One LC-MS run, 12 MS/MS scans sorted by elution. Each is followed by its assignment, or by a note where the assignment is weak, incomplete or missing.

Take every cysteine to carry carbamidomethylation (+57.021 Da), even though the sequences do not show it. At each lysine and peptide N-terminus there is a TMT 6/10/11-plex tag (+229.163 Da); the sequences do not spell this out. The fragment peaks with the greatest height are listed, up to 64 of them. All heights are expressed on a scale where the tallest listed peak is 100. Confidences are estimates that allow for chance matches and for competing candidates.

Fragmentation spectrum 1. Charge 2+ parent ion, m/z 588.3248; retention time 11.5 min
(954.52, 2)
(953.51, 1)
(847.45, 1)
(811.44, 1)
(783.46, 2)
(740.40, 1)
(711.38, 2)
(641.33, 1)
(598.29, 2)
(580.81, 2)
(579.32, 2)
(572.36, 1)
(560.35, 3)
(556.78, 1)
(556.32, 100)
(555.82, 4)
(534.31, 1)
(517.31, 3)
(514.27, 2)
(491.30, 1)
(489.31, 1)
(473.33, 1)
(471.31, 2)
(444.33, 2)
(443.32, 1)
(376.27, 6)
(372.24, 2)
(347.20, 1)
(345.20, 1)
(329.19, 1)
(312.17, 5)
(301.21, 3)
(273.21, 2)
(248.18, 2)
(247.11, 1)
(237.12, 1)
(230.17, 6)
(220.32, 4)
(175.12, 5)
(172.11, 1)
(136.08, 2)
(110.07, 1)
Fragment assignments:
m/z 175.12: y1
m/z 329.19: y3
m/z 301.21: b1
m/z 372.24: b2
m/z 471.31: b3
m/z 572.36: b4
m/z 847.45: b7
m/z 312.17: y3-17
m/z 641.33: y7-64
m/z 740.40: y8-64
m/z 811.44: y9-64
m/z 783.46: b7-64
m/z 273.21: a1
m/z 443.32: a3
m/z 556.32: prec-64^2
m/z 579.32: prec-18^2
m/z 230.17: tag ion
Proposed sequence: AAVTM(ox)GAPGR
P(correct): 80%
Competing matches: none found
Precursor neutral mass: 1174.635 Da

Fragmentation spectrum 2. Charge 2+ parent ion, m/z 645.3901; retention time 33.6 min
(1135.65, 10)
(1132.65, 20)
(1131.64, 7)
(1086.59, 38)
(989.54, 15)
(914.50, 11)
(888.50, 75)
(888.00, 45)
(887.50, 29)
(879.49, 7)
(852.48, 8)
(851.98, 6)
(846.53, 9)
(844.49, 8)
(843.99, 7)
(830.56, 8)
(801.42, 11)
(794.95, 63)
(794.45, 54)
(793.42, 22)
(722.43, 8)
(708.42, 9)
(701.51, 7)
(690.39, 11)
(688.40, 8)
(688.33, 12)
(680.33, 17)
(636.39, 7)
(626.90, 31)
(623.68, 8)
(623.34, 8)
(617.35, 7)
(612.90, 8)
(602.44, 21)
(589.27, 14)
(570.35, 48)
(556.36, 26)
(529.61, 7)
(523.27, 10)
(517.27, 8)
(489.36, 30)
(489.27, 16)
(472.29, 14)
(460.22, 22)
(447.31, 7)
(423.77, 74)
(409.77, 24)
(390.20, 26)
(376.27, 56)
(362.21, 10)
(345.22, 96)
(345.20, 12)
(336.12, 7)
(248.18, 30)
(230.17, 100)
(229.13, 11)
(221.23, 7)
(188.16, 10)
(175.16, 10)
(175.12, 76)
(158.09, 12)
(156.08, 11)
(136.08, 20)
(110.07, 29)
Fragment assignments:
m/z 376.27: y1
m/z 489.36: y2
m/z 602.44: y3
m/z 701.51: y4
m/z 830.56: y5
m/z 345.20: b1
m/z 460.22: b2
m/z 589.27: b3
m/z 688.33: b4
m/z 801.42: b5
m/z 914.50: b6
m/z 636.39: prec-18^2
m/z 230.17: tag ion
Proposed sequence: N(deam)DEVLLK
P(correct): 85%
Competing matches: none found
Theoretical neutral mass: 1288.7644 Da; Error: +1.0 ppm; Precursor neutral mass: 1288.766 Da

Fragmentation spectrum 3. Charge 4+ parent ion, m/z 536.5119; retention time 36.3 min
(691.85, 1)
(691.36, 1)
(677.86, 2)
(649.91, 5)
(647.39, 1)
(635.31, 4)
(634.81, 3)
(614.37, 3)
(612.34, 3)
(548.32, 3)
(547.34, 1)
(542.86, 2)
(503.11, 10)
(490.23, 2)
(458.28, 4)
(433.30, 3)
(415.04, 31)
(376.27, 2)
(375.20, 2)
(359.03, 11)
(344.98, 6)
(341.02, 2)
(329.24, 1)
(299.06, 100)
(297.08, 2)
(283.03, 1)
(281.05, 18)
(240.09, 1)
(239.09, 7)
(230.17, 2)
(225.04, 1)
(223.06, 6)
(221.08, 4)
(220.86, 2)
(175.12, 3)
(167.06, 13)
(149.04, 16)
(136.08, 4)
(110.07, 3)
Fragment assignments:
m/z 175.12: y1
m/z 375.20: y3
m/z 490.23: y4
m/z 329.24: b1
m/z 458.28: b2
m/z 614.37: b4
m/z 136.08: immonium Y
m/z 230.17: tag ion
Proposed sequence: VEVGYTENVINPADAER with a calcium ion in place of two protons (+37.947 Da); the site is not settled
P(correct): 40%
Competing matches: none found
Precursor neutral mass: 2142.018 Da

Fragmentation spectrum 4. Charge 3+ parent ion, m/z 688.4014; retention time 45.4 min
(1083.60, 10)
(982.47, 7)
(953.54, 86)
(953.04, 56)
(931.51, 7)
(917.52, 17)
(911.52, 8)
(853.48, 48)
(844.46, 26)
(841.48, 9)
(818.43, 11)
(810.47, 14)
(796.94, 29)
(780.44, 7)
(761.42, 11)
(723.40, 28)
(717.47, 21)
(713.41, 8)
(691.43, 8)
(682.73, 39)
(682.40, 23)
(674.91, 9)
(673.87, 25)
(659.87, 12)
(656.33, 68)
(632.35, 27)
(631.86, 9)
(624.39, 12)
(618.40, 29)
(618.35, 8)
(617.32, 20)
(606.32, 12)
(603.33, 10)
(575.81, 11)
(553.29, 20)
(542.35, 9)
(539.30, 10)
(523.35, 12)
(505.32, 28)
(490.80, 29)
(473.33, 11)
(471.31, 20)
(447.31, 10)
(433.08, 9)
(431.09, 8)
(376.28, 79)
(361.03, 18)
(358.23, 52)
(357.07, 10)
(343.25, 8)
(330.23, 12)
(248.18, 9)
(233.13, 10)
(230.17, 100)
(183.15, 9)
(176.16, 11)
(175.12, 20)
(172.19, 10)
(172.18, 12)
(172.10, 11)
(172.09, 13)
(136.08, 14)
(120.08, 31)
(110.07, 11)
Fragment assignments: nothing assigned
Proposed sequence: unassigned
Precursor neutral mass: 2062.182 Da

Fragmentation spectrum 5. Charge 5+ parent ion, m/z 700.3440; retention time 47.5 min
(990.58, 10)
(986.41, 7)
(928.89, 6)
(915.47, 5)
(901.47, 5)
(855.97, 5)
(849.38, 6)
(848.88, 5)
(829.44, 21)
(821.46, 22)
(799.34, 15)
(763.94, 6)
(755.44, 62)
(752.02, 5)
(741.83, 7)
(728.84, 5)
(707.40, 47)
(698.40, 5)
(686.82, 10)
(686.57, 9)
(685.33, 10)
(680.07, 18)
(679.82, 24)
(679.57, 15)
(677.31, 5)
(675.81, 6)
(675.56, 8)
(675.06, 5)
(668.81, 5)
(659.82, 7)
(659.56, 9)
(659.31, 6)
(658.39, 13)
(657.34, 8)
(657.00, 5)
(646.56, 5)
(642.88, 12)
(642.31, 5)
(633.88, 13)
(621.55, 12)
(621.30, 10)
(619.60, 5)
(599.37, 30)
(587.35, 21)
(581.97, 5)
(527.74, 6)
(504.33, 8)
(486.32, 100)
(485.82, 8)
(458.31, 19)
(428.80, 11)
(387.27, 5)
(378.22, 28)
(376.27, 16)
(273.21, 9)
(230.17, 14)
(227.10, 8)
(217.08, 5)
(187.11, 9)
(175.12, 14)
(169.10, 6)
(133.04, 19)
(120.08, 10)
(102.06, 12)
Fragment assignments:
m/z 175.12: y1
m/z 387.27: y3
m/z 458.31: y4
m/z 587.35: y5
m/z 658.39: y6
m/z 755.44: y7
m/z 378.22: y7^2
m/z 915.47: y8
m/z 677.31: y12^2
m/z 741.83: y13^2
m/z 799.34: y14^2
m/z 848.88: y15^2
m/z 928.89: y16^2
m/z 986.41: y17^2
m/z 428.80: b4^2
m/z 486.32: b5^2
m/z 599.37: b7^2
m/z 642.88: b8^2
m/z 707.40: b9^2
m/z 763.94: b10^2
m/z 821.46: b11^2
m/z 901.47: b12^2
m/z 633.88: b8-18^2
m/z 698.40: b9-18^2
m/z 273.21: a1
m/z 169.10: int. PA
m/z 217.08: int. ES
m/z 227.10: int. PE
m/z 102.06: immonium E
m/z 133.04: immonium C(cam)
m/z 230.17: tag ion
m/z 849.38: y15^2 M+1
Proposed sequence: AVVKDPESELDCVDEAIDTCPAEAIVR with a calcium ion in place of two protons (+37.947 Da) (unlocalised)
P(correct): 90%
Competing matches: none found
Precursor neutral mass: 3496.684 Da

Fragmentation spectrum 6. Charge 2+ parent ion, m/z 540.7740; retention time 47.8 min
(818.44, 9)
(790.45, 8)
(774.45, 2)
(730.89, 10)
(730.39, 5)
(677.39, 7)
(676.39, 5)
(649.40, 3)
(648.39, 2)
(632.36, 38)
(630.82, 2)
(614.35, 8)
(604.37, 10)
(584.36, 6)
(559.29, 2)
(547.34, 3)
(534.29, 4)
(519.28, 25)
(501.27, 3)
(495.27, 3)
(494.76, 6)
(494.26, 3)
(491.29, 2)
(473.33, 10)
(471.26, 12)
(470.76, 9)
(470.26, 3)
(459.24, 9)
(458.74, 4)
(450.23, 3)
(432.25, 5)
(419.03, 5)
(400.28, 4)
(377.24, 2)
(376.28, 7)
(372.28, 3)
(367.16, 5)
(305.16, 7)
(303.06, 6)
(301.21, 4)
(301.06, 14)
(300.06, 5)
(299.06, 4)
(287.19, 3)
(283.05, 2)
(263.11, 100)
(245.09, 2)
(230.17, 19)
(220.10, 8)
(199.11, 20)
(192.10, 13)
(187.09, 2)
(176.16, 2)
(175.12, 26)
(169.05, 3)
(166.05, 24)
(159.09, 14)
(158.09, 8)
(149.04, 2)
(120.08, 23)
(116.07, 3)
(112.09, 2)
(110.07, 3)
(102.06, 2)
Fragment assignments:
m/z 166.05: y1
m/z 263.11: y2
m/z 301.21: b1
m/z 432.25: b2
m/z 519.28: b3
m/z 632.36: b4
m/z 818.44: b5
m/z 102.06: y1-64
m/z 199.11: y2-64
m/z 245.09: y2-18
m/z 501.27: b3-18
m/z 614.35: b4-18
m/z 491.29: a3
m/z 604.37: a4
m/z 790.45: a5
m/z 159.09: immonium W
m/z 230.17: tag ion
Proposed sequence: AMSLWPM(ox)
P(correct): 99%
Competing matches: none found
Theoretical neutral mass: 1079.5347 Da; Error: -1.1 ppm; Precursor neutral mass: 1079.533 Da

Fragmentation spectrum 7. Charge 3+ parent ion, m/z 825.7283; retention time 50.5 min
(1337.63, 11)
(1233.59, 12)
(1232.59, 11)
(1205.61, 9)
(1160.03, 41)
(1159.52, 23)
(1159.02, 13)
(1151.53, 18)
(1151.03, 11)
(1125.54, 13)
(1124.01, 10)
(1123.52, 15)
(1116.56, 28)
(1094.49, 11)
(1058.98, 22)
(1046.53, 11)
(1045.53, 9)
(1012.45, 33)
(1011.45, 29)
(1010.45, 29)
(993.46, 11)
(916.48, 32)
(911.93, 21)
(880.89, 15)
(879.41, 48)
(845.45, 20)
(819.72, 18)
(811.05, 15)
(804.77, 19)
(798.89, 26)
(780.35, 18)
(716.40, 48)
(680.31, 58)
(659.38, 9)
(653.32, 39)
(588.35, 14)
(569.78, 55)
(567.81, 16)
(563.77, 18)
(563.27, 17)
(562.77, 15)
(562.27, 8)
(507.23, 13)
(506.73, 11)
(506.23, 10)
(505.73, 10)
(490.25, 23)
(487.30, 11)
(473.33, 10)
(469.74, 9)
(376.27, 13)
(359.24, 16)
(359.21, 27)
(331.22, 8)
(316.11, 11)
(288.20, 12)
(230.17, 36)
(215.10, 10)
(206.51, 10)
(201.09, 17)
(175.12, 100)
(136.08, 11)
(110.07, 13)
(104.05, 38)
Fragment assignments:
m/z 175.12: y1
m/z 288.20: y2
m/z 359.24: y3
m/z 487.30: y4
m/z 588.35: y5
m/z 659.38: y6
m/z 716.40: y7
m/z 845.45: y8
m/z 916.48: y9
m/z 1045.53: y10
m/z 1116.56: y11
m/z 798.89: y15^2
m/z 911.93: y17^2
m/z 993.46: y18^2
m/z 1058.98: y19^2
m/z 359.21: b1
m/z 490.25: b2
m/z 653.32: b3
m/z 879.41: b5
m/z 1010.45: b6
m/z 331.22: a1
m/z 819.72: prec-18^3
m/z 201.09: int. AE
m/z 104.05: immonium M
m/z 136.08: immonium Y
m/z 230.17: tag ion
m/z 1011.45: b6 M+1
m/z 1012.45: b6 M+2
m/z 1046.53: y10 M+1
Proposed sequence: EMYPEMIVDAEAEGATQALR + a sodium ion in place of a proton (+21.982 Da) (site open)
P(correct): 90%
Competing matches: none found
Precursor neutral mass: 2474.163 Da

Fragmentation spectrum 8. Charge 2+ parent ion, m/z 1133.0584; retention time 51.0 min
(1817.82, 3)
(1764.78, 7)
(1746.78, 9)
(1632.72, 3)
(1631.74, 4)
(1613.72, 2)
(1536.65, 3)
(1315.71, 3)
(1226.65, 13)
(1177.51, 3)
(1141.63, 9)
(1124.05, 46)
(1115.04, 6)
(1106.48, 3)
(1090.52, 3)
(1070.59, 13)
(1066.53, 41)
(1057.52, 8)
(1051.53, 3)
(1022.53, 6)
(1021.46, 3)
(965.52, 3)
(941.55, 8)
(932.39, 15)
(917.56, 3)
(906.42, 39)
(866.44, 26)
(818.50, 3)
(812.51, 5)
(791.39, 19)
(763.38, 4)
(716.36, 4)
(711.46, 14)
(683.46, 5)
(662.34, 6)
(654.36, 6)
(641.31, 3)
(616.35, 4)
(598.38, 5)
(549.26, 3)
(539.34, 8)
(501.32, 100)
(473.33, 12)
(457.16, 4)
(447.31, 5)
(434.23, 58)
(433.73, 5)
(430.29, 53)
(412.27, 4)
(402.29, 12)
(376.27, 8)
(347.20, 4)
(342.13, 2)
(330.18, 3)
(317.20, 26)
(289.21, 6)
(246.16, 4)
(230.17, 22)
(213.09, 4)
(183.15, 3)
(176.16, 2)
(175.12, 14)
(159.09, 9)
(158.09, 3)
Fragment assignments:
m/z 175.12: y1
m/z 246.16: y2
m/z 347.20: y3
m/z 434.23: y4
m/z 549.26: y5
m/z 662.34: y6
m/z 791.39: y7
m/z 906.42: y8
m/z 1764.78: y15
m/z 317.20: b1
m/z 430.29: b2
m/z 501.32: b3
m/z 598.38: b4
m/z 711.46: b5
m/z 812.51: b6
m/z 941.55: b7
m/z 1070.59: b8
m/z 1141.63: b9
m/z 158.09: y1-17
m/z 330.18: y3-17
m/z 1106.48: y9-18
m/z 1177.51: y10-18
m/z 1536.65: y13-18
m/z 1746.78: y15-18
m/z 1817.82: y16-18
m/z 412.27: b2-18
m/z 289.21: a1
m/z 402.29: a2
m/z 473.33: a3
m/z 683.46: a5
m/z 1124.05: prec-18^2
m/z 641.31: int. PITEEA
m/z 159.09: immonium W
m/z 230.17: tag ion
Proposed sequence: SLAPITEEAW(diox)DEIDSTAR
P(correct): 90%
Competing matches: none found
Theoretical neutral mass: 2264.1011 Da; Error: +0.5 ppm; Precursor neutral mass: 2264.102 Da

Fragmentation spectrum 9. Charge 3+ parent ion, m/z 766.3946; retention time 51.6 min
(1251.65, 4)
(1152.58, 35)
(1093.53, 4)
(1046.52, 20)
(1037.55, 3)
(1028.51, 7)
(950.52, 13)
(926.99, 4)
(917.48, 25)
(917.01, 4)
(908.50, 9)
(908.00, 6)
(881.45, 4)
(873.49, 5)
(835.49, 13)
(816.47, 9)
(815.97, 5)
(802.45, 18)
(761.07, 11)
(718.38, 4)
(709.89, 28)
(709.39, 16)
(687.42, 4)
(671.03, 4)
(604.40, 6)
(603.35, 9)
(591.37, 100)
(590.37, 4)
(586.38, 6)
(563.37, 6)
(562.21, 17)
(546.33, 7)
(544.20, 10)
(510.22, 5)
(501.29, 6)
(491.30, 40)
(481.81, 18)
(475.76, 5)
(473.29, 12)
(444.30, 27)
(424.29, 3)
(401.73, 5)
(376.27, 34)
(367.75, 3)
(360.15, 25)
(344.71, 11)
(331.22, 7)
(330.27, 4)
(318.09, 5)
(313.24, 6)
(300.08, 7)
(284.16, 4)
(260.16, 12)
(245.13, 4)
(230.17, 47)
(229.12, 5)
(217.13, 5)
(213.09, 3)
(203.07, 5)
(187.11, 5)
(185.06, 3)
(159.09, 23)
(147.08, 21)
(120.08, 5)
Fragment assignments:
m/z 376.27: y1
m/z 491.30: y2
m/z 687.42: y4
m/z 802.45: y5
m/z 401.73: y5^2
m/z 917.48: y6
m/z 1046.52: y7
m/z 331.22: b1
m/z 444.30: b2
m/z 591.37: b3
m/z 835.49: b5
m/z 950.52: b6
m/z 1037.55: b7
m/z 1152.58: b8
m/z 1251.65: b9
m/z 473.29: y2-18
m/z 586.38: y3-18
m/z 1028.51: y7-18
m/z 563.37: a3
m/z 185.06: int. DS-18
m/z 203.07: int. DS
m/z 217.13: int. FP-28
m/z 229.12: int. VE
m/z 245.13: int. FP
m/z 300.08: int. DSD-18
m/z 318.09: int. DSD
m/z 360.15: int. PFD
m/z 562.21: int. PFDSD
m/z 120.08: immonium F
m/z 230.17: tag ion
Proposed sequence: TIFPFDSDVEDDT(-h2o)IDK
P(correct): 75%
Competing matches: TIFPFDSDVEDDTID(-h2o)K (prob. 5%)
Precursor neutral mass: 2296.162 Da

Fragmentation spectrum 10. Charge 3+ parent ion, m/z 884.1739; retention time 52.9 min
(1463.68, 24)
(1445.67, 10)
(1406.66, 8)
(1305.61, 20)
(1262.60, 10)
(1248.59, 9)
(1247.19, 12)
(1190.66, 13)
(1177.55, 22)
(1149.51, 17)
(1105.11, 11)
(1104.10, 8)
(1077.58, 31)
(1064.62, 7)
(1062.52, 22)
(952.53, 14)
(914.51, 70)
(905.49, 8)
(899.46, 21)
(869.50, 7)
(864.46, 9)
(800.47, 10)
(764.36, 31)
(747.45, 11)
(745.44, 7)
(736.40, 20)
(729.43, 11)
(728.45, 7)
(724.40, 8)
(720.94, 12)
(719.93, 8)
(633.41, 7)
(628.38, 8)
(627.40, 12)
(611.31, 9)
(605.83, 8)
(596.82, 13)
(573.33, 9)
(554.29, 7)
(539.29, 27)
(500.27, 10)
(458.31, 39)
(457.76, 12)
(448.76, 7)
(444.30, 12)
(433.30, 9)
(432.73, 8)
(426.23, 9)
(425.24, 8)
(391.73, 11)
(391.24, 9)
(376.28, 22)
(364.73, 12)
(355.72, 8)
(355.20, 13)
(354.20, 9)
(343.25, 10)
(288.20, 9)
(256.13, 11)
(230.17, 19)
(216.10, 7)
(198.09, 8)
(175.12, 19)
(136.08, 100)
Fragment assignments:
m/z 376.28: y1
m/z 433.30: y2
m/z 633.41: y4
m/z 747.45: y5
m/z 720.94: y11^2
m/z 1104.10: y19^2
m/z 343.25: b1
m/z 444.30: b2
m/z 952.53: b16^2
m/z 230.17: tag ion
Proposed sequence: LTPM(ox)GPGIS(-h2o)ELRPVLDNLSGK
P(correct): 20%
Competing matches: LTPM(ox)GPGISE(-h2o)LRPVLDNLSGK (prob. 10%)
Precursor neutral mass: 2649.500 Da

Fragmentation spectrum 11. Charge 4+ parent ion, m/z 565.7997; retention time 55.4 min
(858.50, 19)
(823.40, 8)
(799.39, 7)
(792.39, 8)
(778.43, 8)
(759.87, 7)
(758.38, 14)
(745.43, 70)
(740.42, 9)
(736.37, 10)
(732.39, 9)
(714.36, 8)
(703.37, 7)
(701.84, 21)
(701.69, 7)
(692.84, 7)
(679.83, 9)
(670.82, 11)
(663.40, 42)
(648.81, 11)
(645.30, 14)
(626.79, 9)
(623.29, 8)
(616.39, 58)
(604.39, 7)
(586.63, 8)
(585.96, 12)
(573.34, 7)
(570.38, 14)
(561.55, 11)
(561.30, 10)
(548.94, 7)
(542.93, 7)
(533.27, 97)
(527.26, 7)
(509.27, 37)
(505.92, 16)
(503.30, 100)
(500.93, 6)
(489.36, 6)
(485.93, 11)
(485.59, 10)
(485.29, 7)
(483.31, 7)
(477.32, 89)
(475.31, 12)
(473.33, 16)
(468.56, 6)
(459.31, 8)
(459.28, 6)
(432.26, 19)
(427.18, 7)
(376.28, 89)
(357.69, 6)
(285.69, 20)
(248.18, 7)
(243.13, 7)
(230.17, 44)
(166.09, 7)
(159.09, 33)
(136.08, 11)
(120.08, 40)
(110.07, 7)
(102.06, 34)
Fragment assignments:
m/z 376.28: y1
m/z 477.32: y2
m/z 663.40: y3
m/z 778.43: y4
m/z 645.30: y9^2
m/z 701.84: y10^2
m/z 758.38: y11^2
m/z 432.26: b2
m/z 503.30: b3
m/z 616.39: b4
m/z 745.43: b5
m/z 858.50: b6
m/z 459.31: y2-18
m/z 692.84: y10-18^2
m/z 485.29: b3-18
m/z 475.31: a3
m/z 561.30: prec-18^4
m/z 243.13: int. LE
m/z 102.06: immonium E
m/z 159.09: immonium W
m/z 230.17: tag ion
m/z 561.55: prec-18^4 M+1
Proposed sequence: TTALEILDTTGVDWTK, carrying a calcium ion in place of two protons (+37.947 Da) at an undetermined site
P(correct): 90%
Competing matches: none found
Precursor neutral mass: 2259.170 Da

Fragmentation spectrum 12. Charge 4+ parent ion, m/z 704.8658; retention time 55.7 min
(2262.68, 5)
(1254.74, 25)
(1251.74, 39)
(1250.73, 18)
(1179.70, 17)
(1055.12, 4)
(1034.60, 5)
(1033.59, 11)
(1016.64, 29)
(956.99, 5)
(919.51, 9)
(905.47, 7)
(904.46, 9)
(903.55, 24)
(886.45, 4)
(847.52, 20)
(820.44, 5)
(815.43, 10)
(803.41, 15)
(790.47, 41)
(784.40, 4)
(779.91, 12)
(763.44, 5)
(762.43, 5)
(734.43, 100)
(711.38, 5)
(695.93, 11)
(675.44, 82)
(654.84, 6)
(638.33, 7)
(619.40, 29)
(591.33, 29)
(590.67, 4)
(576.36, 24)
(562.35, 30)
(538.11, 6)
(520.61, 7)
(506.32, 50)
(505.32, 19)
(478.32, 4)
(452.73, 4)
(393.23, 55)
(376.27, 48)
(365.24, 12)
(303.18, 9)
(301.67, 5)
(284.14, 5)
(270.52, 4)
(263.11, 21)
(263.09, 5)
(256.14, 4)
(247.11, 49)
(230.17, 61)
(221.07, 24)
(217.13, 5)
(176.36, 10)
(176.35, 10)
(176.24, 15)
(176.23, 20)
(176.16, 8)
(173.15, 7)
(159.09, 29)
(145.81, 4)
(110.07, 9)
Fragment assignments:
m/z 376.27: y1
m/z 505.32: y2
m/z 576.36: y3
m/z 762.43: y4
m/z 654.84: y10^2
m/z 711.38: y11^2
m/z 779.91: y12^2
m/z 815.43: y13^2
m/z 956.99: y15^2
m/z 638.33: y15^3
m/z 591.33: b3
m/z 803.41: b5
m/z 904.46: b6
m/z 886.45: b6-18
m/z 110.07: immonium H
m/z 159.09: immonium W
m/z 230.17: tag ion
Proposed sequence: FVDPDTPWAHLDIAGPAWAEK and a sodium ion in place of a proton (+21.982 Da), position not fixed by the fragments
P(correct): 90%
Competing matches: none found
Precursor neutral mass: 2815.434 Da

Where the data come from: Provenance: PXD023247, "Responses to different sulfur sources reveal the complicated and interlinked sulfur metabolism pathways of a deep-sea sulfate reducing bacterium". Taxonomy: Oceanidesulfovibrio marinus. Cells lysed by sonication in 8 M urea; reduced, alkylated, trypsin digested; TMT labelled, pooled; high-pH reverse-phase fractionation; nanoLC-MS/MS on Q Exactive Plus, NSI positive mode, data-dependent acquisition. Experimental condition: run type: fraction series; strain: CS1; material: cells. enzyme=trypsin. Instrument: Q Exactive Plus, HCD.